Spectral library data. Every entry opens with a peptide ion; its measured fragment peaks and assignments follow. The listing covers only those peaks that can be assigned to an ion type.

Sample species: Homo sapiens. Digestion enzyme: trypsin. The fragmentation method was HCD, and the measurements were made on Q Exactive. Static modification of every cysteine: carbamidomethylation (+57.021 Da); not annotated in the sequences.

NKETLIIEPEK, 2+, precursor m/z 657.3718
102.06	7 [immonium E]
129.10	100 [y1-H2O]
130.09	20 [y1-NH3]
147.11	35 [y1]
187.14	4 [internal TL-CO]
199.11	13 [internal EP-CO]
199.18	5 [internal LI-CO]
209.09	47 [internal EP-H2O]
215.14	10 [internal TL]
225.14	4 [b2-H2O]
226.12	30 [b2-NH3]
227.10	24 [internal EP]
227.18	6 [internal LI]
243.15	16 [b2]
258.15	12 [y2-H2O]
276.16	11 [y2]
326.17	9 [internal ETL-H2O]
328.22	10 [internal TLI]
344.18	11 [internal ETL]
354.18	9 [b3-H2O]
355.16	6 [b3-NH3]
355.20	4 [y3-H2O]
372.19	16 [b3]
373.21	86 [y3]
457.27	12 [internal ETLI]
473.23	4 [b4]
484.24	19 [y4-H2O]
502.25	11 [y4]
586.32	5 [b5]
615.34	12 [y5]
699.40	4 [b6]
728.42	7 [y6]
841.50	6 [y7]
942.55	15 [y8]
1071.60	11 [y9]
Reliability: near certain

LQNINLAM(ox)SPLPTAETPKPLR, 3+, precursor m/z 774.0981
171.11	6 [internal PT-CO]
175.12	16 [y1]
181.10	6 [internal PT-H2O]
183.15	19 [internal PL-CO]
185.09	6 [internal SP]
199.11	6 [internal PT]
200.14	19 [internal NI-CO]
211.14	14 [internal PL]
219.08	6 [internal AM(ox)]
225.12	9 [b2-NH3]
226.16	5 [internal PK]
228.13	21 [internal NI]
235.08	5 [internal M(ox)S]
242.15	31 [b2]
243.11	5 [internal QN]
299.17	9 [internal NLA]
306.11	6 [internal AM(ox)S]
339.17	8 [b3-NH3]
342.18	6 [internal NIN]
356.19	25 [b3]
385.26	13 [y3]
399.19	6 [internal PTAE]
446.21	6 [internal NLAM(ox)]
546.31	4 [y10-H2O++]
555.32	34 [y10++]
566.30	7 [b5-NH3]
583.32	4 [b5]
610.41	29 [y5]
703.90	7 [y13++]
711.45	20 [y6]
840.50	13 [y7]
911.54	18 [y8]
1012.58	15 [y9]
1091.62	7 [y10-H2O]
1092.61	8 [y10-NH3]
1109.63	100 [y10]
1222.73	8 [y11]
1319.77	36 [y12]
1406.81	16 [y13]
1489.84	6 [y14-CH4SO]
Reliability: near certain

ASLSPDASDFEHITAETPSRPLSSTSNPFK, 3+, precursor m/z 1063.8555
223.16	15 [internal HI-CO]
245.13	19 [internal PF]
251.15	14 [internal HI]
254.15	99 [b3-H2O]
284.12	32 [internal PDA]
288.16	25 [internal SLS]
294.18	28 [y2]
300.12	28 [internal SPD]
341.18	30 [b4-H2O]
359.19	42 [b4]
371.16	17 [internal SPDA]
391.23	100 [y3]
414.18	16 [internal FEH]
486.18	34 [internal PDASD]
529.21	16 [internal DFEH]
759.90	28 [y14++]
859.94	17 [y16++]
910.46	44 [y17++]
967.01	33 [y18++]
973.47	28 [y27+++]
1035.54	52 [y19++]
1077.57	25 [y10]
1100.06	24 [y20++]
1173.59	39 [y21++]
1274.63	29 [y23++]
1310.14	32 [y24++]
1367.66	18 [y25++]
1407.18	21 [y26-H2O++]
1416.18	82 [y26++]
1459.68	22 [y27++]
1518.80	32 [y14]
1718.89	23 [y16]
1802.92	16 [y17-NH3]
1819.93	64 [y17]
1933.01	26 [y18]
2070.09	15 [y19]
Reliability: near certain